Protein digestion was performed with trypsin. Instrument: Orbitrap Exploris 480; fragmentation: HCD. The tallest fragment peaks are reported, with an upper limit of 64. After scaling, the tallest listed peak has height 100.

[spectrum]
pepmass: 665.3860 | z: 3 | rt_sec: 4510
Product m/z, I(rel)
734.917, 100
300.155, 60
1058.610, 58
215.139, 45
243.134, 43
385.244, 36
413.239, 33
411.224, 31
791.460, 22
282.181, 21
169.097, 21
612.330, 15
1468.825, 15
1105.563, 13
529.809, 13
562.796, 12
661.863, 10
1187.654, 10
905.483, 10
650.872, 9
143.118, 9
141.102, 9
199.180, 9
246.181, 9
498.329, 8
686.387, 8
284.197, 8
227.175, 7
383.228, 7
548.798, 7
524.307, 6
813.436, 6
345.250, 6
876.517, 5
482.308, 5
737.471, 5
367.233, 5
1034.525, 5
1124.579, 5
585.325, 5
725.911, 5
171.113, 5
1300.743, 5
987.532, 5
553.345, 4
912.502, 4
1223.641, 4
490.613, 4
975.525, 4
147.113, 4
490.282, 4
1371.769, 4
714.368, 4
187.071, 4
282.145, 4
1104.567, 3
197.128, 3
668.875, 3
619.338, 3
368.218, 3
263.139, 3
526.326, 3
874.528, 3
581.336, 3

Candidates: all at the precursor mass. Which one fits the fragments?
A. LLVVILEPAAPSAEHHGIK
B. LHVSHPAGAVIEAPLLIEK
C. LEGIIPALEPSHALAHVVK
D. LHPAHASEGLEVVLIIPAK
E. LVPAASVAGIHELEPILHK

C. Counting the matched b and y ions gives 2 for A, 1 for B, 22 for C, 2 for D and 1 for E.

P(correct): 0.99
Interpreted peaks:
m/z 141.102: internal PA-CO
m/z 143.118: internal GI-CO
m/z 147.113: y1
m/z 169.097: internal PA
m/z 171.113: internal GI
m/z 187.071: internal EG
m/z 199.180: internal II-CO
m/z 215.139: a2
m/z 227.175: internal II
m/z 243.134: b2
m/z 246.181: y2
m/z 282.145: b3-H2O
m/z 282.181: internal IPA
m/z 284.197: internal GII
m/z 300.155: b3
m/z 345.250: y3
m/z 385.244: a4
m/z 411.224: internal PALE
m/z 413.239: b4
m/z 482.308: y4
m/z 498.329: a5
m/z 526.326: b5
m/z 529.809: y10++
m/z 553.345: y5
m/z 585.325: y11-H2O++
m/z 650.872: y12++
m/z 686.387: y13++
m/z 725.911: y14-H2O++
m/z 734.917: y14++
m/z 737.471: y7
m/z 791.460: y15++
m/z 874.528: y8
m/z 876.517: y17++
m/z 1058.610: y10
m/z 1187.654: y11
m/z 1300.743: y12
m/z 1371.769: y13
m/z 1468.825: y14